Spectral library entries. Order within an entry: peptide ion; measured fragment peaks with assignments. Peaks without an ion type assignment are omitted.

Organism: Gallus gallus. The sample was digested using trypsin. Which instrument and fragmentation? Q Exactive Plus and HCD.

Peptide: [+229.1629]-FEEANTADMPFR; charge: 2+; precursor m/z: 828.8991
1) m/z:104.053 h:0.031 annotation:imm M
2) m/z:112.087 h:0.024 annotation:imm R-NH3
3) m/z:120.081 h:0.029 annotation:imm F
4) m/z:157.108 h:0.013 annotation:y1-H2O
5) m/z:158.092 h:0.039 annotation:y1-NH3
6) m/z:175.119 h:0.240 annotation:y1
7) m/z:217.133 h:0.078 annotation:PF-CO internal
8) m/z:230.170 h:0.413 annotation:intact tag
9) m/z:245.128 h:0.059 annotation:PF internal
10) m/z:288.121 h:0.011 annotation:TAD internal
11) m/z:305.161 h:0.058 annotation:y2-NH3
12) m/z:349.243 h:0.085 annotation:a1
13) m/z:376.168 h:0.014 annotation:MPF internal
14) m/z:377.238 h:0.133 annotation:b1
15) m/z:402.163 h:0.011 annotation:NTAD internal
16) m/z:402.212 h:0.231 annotation:y3-NH3
17) m/z:419.239 h:0.143 annotation:y3
18) m/z:478.289 h:0.056 annotation:a2
19) m/z:506.281 h:0.126 annotation:b2
20) m/z:533.256 h:0.057 annotation:y4-NH3
21) m/z:550.280 h:1.000 annotation:y4
22) m/z:607.327 h:0.052 annotation:a3
23) m/z:635.323 h:0.166 annotation:b3
24) m/z:648.279 h:0.010 annotation:y5-NH3
25) m/z:665.306 h:0.029 annotation:y5
26) m/z:678.368 h:0.016 annotation:a4
27) m/z:706.359 h:0.112 annotation:b4
28) m/z:736.341 h:0.022 annotation:y6
29) m/z:792.408 h:0.021 annotation:a5
30) m/z:802.398 h:0.011 annotation:b5-H2O
31) m/z:819.894 h:0.044 annotation:p-H2O^2
32) m/z:820.399 h:0.145 annotation:b5
33) m/z:837.388 h:0.018 annotation:y7
34) m/z:903.447 h:0.024 annotation:b6-H2O
35) m/z:921.453 h:0.060 annotation:b6
36) m/z:933.416 h:0.010 annotation:y8-H2O
37) m/z:934.399 h:0.025 annotation:y8-NH3
38) m/z:951.434 h:0.042 annotation:y8
39) m/z:974.469 h:0.022 annotation:b7-H2O
40) m/z:992.490 h:0.050 annotation:b7
41) m/z:1022.470 h:0.105 annotation:y9
42) m/z:1089.502 h:0.026 annotation:b8-H2O
43) m/z:1090.496 h:0.048 annotation:b8-NH3
44) m/z:1107.514 h:0.548 annotation:b8
45) m/z:1151.516 h:0.080 annotation:y10
46) m/z:1238.555 h:0.094 annotation:b9
47) m/z:1280.557 h:0.105 annotation:y11
Match confidence: confident